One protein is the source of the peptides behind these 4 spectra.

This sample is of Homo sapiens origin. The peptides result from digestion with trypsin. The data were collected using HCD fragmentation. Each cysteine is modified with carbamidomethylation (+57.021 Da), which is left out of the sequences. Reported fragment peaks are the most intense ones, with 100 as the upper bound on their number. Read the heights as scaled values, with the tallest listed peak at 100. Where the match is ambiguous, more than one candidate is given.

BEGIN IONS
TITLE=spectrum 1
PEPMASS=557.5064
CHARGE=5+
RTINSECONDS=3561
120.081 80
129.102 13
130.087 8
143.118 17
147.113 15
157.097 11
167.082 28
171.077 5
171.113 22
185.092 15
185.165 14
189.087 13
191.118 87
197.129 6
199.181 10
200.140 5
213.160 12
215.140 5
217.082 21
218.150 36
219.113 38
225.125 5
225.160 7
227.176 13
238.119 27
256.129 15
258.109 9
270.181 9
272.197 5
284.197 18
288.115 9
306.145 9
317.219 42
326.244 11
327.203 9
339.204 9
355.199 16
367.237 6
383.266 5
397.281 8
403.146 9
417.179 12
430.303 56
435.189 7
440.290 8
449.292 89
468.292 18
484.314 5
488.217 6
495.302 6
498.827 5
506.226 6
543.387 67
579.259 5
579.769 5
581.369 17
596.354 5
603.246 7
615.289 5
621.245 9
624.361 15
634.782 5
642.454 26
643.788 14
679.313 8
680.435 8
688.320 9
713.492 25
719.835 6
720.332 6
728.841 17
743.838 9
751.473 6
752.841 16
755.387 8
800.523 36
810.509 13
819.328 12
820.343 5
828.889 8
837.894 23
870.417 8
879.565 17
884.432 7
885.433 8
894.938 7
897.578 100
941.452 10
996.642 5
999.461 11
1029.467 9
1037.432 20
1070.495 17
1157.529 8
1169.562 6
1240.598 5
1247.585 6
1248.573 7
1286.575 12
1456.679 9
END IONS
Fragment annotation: 897.578 (y9) | 449.292 (y9^2) | 191.118 (a2) | 120.081 (immonium F) | 543.387 (y5) | 430.303 (y4) | 317.219 (y3) | 219.113 (b2) | 218.150 (y2) | 800.523 (y8) | 167.082 (int(PS-H2O)) | 238.119 (int(PSA-H2O)) | 642.454 (y6) | 713.492 (y7) | 837.894 (b15^2) | 171.113 (int(LG)) | 217.082 (int(SE)) | 1037.432 (b9) | 284.197 (int(LGL)) | 143.118 (int(LG-CO)) | 879.565 (y9-H2O) | 581.369 (int(PSAVLI)) | 355.199 (int(VPSA)) | 752.841 (b13^2) | 147.113 (y1) | 185.092 (int(PS)) | 256.129 (int(PSA)) | 185.165 (int(LV-CO)) | 227.176 (int(LI)) | 189.087 (int(SE-CO)) | 129.102 (y1-H2O) | 417.179 (b4-H2O) | 213.160 (int(LV)) | 157.097 (int(PS-CO)) | 326.244 (int(VLI)) | 199.181 (int(LI-CO)) | 306.145 (b3) | 688.320 (b12^2) | 403.146 (int(SEAD)) | 743.838 (b13-H2O^2) | 270.181 (int(GLV)) | 258.109 (int(QE)) | 339.204 (int(PLQ)) | 440.290 (y9-H2O^2) | 397.281 (int(AVLI)) | 885.433 (b16-H2O^2) | 828.889 (b15-H2O^2) | 679.313 (b12-H2O^2) | 130.087 (y1-NH3) | 435.189 (b4) | 603.246 (b6-H2O) | 488.217 (b5-H2O) | 506.226 (b5) | 367.237 (int(GLVP)) | 1247.585 (b11) | 495.302 (int(RPLQ)) | 197.129 (int(VP)) | 200.140 (y2-H2O) | 498.827 (y10^2) | 272.197 (y5^2) | 615.289 (b11-H2O^2) | 996.642 (y10) | 383.266 (int(LGLV))
Peptide matches: {"AFSEADMERPLQELGLVPSAVLIVAK": "99%"}

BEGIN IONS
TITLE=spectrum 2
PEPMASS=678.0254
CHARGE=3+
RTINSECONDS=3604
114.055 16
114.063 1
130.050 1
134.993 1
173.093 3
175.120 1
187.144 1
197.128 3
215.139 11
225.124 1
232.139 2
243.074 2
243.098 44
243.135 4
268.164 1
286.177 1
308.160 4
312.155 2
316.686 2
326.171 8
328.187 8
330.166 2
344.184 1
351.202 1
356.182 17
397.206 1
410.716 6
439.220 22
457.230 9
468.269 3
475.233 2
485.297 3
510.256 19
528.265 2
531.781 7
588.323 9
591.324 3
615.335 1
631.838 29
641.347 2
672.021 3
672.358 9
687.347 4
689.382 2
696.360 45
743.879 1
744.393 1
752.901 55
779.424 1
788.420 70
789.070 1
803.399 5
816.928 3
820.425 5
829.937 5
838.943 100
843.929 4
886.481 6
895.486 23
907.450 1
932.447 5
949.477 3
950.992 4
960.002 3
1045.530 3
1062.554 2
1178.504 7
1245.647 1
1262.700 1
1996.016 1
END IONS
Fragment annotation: 838.943 (y15^2) | 788.420 (y14^2) | 752.901 (y13^2) | 696.360 (y12^2) | 243.098 (b2) | 631.838 (y11^2) | 895.486 (y16^2) | 439.220 (b4-H2O) | 510.256 (b5-H2O) | 356.182 (b3) | 114.055 (b1) | 215.139 (int(LT)) | 588.323 (y10^2) | 457.230 (b4) | 328.187 (a3) | 326.171 (int(ELT-H2O)) | 531.781 (y9^2) | 886.481 (y16-H2O^2) | 410.716 (y7^2) | 932.447 (y8-NH3) | 820.425 (y7) | 803.399 (y7-NH3) | 829.937 (y15-H2O^2) | 687.347 (y12-H2O^2) | 243.135 (int(EL)) | 950.992 (y17-H2O^2) | 960.002 (y17^2) | 949.477 (y8) | 1045.530 (y9-NH3) | 672.021 (parent-H2O^3) | 197.128 (int(LT-H2O)) | 468.269 (y4-NH3) | 173.093 (int(TA)) | 485.297 (y4) | 1062.554 (y9) | 689.382 (y6) | 316.686 (y5^2) | 312.155 (int(LES-H2O)) | 475.233 (y8^2) | 528.265 (b5) | 641.347 (b6) | 330.166 (int(LES)) | 232.139 (y2) | 615.335 (y5-NH3) | 268.164 (int(LTA-H2O)) | 225.124 (int(EL-H2O)) | 286.177 (int(LTA)) | 187.144 (int(LT-CO)) | 779.424 (y14-H2O^2) | 344.184 (int(ELT)) | 1245.647 (y11-NH3) | 744.393 (y13-NH3^2) | 175.120 (y1)
Peptide matches: {"(+42.01)-AELTALESLIEMGFPRGR": "99%"}

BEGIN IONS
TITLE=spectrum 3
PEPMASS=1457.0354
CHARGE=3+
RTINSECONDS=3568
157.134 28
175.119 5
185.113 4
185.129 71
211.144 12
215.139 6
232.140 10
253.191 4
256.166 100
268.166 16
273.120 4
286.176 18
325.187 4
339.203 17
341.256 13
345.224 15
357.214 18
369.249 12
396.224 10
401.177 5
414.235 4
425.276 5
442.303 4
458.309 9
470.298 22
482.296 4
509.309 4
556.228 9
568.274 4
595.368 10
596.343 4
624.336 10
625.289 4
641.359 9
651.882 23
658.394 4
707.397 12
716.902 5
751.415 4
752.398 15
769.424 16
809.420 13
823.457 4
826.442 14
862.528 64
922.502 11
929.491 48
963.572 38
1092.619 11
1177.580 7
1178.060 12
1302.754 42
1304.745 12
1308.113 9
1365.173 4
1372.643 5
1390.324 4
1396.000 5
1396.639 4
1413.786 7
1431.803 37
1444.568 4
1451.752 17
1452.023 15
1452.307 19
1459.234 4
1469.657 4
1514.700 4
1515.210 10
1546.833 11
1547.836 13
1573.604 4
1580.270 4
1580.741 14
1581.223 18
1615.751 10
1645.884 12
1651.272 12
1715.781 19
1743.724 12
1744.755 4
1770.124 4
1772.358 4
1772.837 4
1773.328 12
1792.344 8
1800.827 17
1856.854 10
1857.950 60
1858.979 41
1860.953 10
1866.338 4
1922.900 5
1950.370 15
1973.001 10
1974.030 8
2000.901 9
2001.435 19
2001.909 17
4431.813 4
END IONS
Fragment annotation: 256.166 (b3) | 185.129 (b2) | 862.528 (y8) | 1857.950 (y17) | 929.491 (y17^2) | 1302.754 (y12) | 963.572 (y9) | 1431.803 (y13) | 157.134 (a2) | 651.882 (y12^2) | 470.298 (b5) | 1715.781 (y30^2) | 286.176 (int(ALT)) | 1800.827 (y32^2) | 769.424 (b8) | 268.166 (int(PLG)) | 345.224 (y3) | 1950.370 (y35^2) | 752.398 (b8-NH3) | 826.442 (b9) | 341.256 (a4) | 1547.836 (y14 iso1) | 809.420 (b9-NH3) | 707.397 (y13-H2O^2) | 1651.272 (y29^2) | 1645.884 (y15) | 369.249 (b4) | 211.144 (int(PL)) | 1092.619 (y10) | 922.502 (b10-NH3) | 1546.833 (y14) | 232.140 (y2) | 1515.210 (y26^2 iso1) | 624.336 (b7-NH3) | 1615.751 (y28^2) | 595.368 (y5) | 1973.001 (y18) | 641.359 (b7) | 556.228 (int(PDVDE)) | 2000.901 (y36^2) | 458.309 (y4) | 1792.344 (y32-NH3^2) | 1177.580 (y21^2) | 1413.786 (y13-H2O) | 215.139 (int(LT)) | 401.177 (int(TGNQ)) | 175.119 (y1) | 1514.700 (y26^2) | 482.296 (y9^2) | 273.120 (int(TGN)) | 1772.358 (y31^2) | 442.303 (a5) | 1469.657 (b27^2) | 751.415 (b8-H2O) | 823.457 (y15^2) | 509.309 (b6-H2O)
Peptide matches: {"ALALTGNQGIEAAMDWLMEHEDDPDVDEPLETPLGHILGR": "99%"}

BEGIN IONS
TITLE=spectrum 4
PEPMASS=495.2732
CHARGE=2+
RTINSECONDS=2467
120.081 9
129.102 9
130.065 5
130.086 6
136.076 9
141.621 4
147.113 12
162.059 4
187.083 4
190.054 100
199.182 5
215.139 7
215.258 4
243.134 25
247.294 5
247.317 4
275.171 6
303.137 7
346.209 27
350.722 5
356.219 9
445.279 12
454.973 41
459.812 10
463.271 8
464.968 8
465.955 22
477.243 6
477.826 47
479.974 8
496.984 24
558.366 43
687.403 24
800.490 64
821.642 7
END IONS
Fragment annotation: 190.054 (b1) | 800.490 (y7) | 558.366 (y5) | 346.209 (y3) | 243.134 (int(LE)) | 687.403 (y6) | 147.113 (y1) | 445.279 (y4) | 356.219 (int(LEL)) | 129.102 (y1-H2O) | 463.271 (parent-CH4SO^2) | 303.137 (b2) | 215.139 (int(LE-CO)) | 275.171 (y2) | 130.086 (y1-NH3) | 162.059 (a1)
Peptide matches: {"(+42.01)-M(+15.99)LELVAQK": "99%"}

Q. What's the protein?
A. UBX domain-containing protein 1 (UBXN1, Q04323).

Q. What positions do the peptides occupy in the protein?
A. AELTALESLIEMGFPRGR (2-19), ALALTGNQGIEAAMDWLMEHEDDPDVDEPLETPLGHILGR (23-62), MLELVAQK (98-105), AFSEADMERPLQELGLVPSAVLIVAK (268-293).

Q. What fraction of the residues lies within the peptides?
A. Residue count: 92 covered of 297 total (31%).